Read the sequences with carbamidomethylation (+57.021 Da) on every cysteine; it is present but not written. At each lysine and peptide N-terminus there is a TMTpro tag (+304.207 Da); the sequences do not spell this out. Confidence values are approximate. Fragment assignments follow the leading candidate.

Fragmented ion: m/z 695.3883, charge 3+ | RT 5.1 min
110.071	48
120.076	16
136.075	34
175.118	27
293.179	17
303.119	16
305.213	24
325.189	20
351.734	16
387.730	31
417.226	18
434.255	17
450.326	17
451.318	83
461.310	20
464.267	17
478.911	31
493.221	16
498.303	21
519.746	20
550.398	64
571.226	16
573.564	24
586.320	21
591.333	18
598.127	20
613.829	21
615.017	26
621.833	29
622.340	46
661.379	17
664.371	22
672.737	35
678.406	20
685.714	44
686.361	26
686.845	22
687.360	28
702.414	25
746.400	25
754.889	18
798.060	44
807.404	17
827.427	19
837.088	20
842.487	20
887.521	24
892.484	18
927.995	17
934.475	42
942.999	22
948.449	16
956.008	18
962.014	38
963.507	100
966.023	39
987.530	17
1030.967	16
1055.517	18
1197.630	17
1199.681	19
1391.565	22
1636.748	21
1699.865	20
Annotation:
451.318: y1 +K
550.398: y2 +V
842.487: y4 +EY
1197.630: y7 +PEE
461.310: b1 +R
387.730: b4 2+ +TPD
887.521: b5 +L
621.833: b8 2+ +PEE
686.361: b9 2+ +E
136.075: imm. Y
305.213: tag ion
Candidate: RTPDLPEEEYVK
Probability: 99%
Precursor error: -0.8 ppm; Intensity explained: 22%; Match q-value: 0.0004; Neutral mass: 2083.143 Da; Order not fixed by the main ion series: T2-D4, P6-E8

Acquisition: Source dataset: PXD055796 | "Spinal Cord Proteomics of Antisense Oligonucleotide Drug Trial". The sample comes from Homo sapiens. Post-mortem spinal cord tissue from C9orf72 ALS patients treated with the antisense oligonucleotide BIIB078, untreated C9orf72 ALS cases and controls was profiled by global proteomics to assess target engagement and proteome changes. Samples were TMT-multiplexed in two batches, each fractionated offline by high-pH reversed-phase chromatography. Experimental condition: run type: fraction series; material: spinal cord tissue; extract: high-pH reversed-phase peptide fraction; fraction: 55. For digestion, trypsin was used. Recorded with HCD fragmentation (instrument: Orbitrap Astral).